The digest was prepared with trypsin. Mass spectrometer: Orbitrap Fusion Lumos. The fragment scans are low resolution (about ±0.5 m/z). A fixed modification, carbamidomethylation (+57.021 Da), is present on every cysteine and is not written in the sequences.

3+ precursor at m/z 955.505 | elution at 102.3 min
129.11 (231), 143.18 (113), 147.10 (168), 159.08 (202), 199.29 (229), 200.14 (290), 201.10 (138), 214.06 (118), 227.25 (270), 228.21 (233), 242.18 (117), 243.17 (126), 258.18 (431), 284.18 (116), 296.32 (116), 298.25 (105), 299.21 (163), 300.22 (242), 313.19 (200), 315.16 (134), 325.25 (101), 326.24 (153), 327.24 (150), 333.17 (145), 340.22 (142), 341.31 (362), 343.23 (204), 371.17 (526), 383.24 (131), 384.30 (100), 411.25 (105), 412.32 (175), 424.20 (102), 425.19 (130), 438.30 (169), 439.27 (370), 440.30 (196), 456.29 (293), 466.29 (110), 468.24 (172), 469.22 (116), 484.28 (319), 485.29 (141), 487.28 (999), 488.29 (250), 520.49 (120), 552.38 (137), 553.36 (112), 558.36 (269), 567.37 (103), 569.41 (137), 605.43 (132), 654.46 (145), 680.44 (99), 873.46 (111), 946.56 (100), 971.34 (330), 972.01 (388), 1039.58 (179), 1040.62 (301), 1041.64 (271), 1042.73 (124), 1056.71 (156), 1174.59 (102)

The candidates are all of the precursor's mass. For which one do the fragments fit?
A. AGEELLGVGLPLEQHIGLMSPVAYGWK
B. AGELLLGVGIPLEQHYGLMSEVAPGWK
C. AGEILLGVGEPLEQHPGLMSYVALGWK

B, which is AGELLLGVGIPLEQHYGLMSEVAPGWK.

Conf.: 99%
Interpreted peaks: 129.11 (b2), 147.10 (y1), 159.08 (imm W), 258.18 (b3), 333.17 (y2), 343.23 (a4), 371.17 (b4), 456.29 (a5), 466.29 (b5-H2O), 484.28 (b5), 485.29 (b5 iso1), 487.28 (y4), 488.29 (y4 iso1), 558.36 (y5), 569.41 (a6), 654.46 (b7), 873.46 (y8), 971.34 (y17^2), 1056.71 (y19^2), 1174.59 (y11)